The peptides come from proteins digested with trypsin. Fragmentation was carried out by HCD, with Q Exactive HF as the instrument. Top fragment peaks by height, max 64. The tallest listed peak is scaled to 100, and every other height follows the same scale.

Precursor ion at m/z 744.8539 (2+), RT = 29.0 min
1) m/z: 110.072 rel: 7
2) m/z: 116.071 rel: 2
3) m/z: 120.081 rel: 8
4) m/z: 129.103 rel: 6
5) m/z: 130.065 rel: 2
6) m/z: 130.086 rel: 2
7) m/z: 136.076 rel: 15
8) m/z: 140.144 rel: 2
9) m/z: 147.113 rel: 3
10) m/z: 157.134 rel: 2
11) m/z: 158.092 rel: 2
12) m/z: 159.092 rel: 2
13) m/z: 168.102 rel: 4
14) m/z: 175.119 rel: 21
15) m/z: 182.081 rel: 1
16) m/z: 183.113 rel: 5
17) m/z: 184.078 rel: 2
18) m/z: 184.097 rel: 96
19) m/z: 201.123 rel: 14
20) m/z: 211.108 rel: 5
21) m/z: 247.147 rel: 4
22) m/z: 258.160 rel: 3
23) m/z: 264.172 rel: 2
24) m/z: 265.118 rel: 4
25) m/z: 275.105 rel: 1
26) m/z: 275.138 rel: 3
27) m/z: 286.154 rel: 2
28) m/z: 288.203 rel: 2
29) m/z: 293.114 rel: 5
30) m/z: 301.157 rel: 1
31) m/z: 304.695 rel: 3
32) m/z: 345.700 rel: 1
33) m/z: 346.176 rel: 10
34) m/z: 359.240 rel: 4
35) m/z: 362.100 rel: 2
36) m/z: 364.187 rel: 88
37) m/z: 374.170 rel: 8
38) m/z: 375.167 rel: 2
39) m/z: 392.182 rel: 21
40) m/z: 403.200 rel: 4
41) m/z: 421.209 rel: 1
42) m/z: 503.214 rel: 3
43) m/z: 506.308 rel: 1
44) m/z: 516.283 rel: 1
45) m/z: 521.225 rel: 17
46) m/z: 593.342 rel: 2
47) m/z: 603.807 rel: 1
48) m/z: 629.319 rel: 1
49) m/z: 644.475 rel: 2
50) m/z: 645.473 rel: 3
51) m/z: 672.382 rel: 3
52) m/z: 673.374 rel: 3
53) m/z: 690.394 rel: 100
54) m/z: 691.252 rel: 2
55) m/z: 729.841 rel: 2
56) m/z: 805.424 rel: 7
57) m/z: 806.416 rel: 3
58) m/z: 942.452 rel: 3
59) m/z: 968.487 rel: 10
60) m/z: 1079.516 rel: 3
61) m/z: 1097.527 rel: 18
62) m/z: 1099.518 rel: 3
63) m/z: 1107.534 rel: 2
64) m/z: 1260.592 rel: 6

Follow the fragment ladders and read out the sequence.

The precursor ion at m/z 744.8539 carries charge 2+, so its neutral mass is 1487.693 Da.

y-ion ladder, read starting at the C-terminus, from H2O plus a proton (19.018):
y1 175.119: +156.101 = R
y2 288.203: +113.084 = L/I
y3 359.240: +71.037 = A
y4 506.308: +147.068 = F
y5 593.342: +87.034 = S
y6 690.394: +97.052 = P
y7 805.424: +115.030 = D
y8 968.487: +163.063 = Y
y9 1097.527: +129.040 = E
y10 1260.592: +163.065 = Y
The last y ion falls 228.11 short of MH+, which corresponds to possibly D + L/I, or E + V, or M + P (order not shown)

b ladder as read from the N-terminus, with a proton (1.007) as the base:
b? 392.182: +391.175 = a gap, not read here
b? 521.225: +129.043 = E

Putting the steps together: (228.11 Da)YEYDPSFALR. This is not a full sequence. L stands for leucine or isoleucine, which have the same mass.

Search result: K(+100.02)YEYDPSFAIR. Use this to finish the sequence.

K(+100.02) weighs 228.111, for the gap of 228.11.
Calculated mass 1487.693 Da; observed 1487.693 Da.

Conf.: 99%
Peaks accounted for: imm F (120.081), imm Y (136.076), y(1)-NH3 (158.092), y(1) (175.119), a(1) (201.123), internal-YE-CO (265.118), internal-YE-H2O (275.105), y(2) (288.203), internal-YE (293.114), y(6)++ (345.700), y(3) (359.240), a(2) (364.187), b(2)-H2O (374.170), b(2) (392.182), internal-PSFA (403.200), b(3)-H2O (503.214), y(4) (506.308), internal-PSFAI (516.283), b(3) (521.225), y(5) (593.342), y(6)-H2O (672.382), y(6)-NH3 (673.374), y(6) (690.394), y(7) (805.424), y(8) (968.487), y(9)-H2O (1079.516), y(9) (1097.527), y(10) (1260.592)